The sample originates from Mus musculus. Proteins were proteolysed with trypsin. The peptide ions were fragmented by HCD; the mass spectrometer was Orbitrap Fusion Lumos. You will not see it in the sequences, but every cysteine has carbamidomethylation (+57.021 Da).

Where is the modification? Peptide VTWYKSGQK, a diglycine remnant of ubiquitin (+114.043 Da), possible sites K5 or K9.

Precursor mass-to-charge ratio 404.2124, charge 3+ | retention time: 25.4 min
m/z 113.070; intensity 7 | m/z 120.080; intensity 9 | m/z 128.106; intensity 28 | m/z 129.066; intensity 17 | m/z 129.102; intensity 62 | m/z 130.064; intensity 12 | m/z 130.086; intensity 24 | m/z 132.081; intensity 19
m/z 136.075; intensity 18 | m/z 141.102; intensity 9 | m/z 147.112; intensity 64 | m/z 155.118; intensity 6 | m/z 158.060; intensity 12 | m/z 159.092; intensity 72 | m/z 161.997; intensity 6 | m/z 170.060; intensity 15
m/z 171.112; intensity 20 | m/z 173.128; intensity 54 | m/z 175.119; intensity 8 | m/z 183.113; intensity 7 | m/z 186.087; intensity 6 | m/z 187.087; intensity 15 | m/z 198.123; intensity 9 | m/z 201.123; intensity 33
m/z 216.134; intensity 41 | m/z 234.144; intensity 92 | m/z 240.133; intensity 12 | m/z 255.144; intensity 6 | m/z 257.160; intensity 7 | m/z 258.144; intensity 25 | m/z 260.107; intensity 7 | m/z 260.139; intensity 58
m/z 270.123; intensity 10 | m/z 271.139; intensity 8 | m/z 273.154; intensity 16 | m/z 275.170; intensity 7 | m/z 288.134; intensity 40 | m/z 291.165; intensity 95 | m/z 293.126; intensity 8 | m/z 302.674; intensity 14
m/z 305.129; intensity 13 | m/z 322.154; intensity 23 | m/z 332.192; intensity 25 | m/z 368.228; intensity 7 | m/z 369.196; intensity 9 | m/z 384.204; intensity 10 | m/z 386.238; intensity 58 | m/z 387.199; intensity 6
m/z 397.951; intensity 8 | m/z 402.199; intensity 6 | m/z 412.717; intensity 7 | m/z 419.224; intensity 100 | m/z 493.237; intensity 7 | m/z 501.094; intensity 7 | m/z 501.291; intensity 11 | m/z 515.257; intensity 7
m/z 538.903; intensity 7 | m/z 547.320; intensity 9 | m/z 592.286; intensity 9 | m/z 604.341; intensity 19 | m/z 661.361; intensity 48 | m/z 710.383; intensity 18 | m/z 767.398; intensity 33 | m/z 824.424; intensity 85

The fragment evidence, y(1) at 147.112, y(3) at 332.192 and y(4) at 419.224, agrees with K5 but not with K9. Localized to K5: VTWYK[+114.0429]SGQK.

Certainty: firm, 99%
Assignments:
  147.112 y(1)
  275.170 y(2)
  332.192 y(3)
  419.224 y(4)
  661.361 y(5)
  824.424 y(6)
  412.717 y(6)++
  201.123 b(2)
  387.199 b(3)
  129.102 y(1)-H2O
  130.086 y(1)-NH3
  257.160 y(2)-H2O
  258.144 y(2)-NH3
  402.199 y(4)-NH3
  183.113 b(2)-H2O
  173.128 a(2)
  493.237 int YK[+114.0429]S
  515.257 int K[+114.0429]SGQ
  592.286 int WYK[+114.0429]
  136.075 Imm-Y
  159.092 Imm-W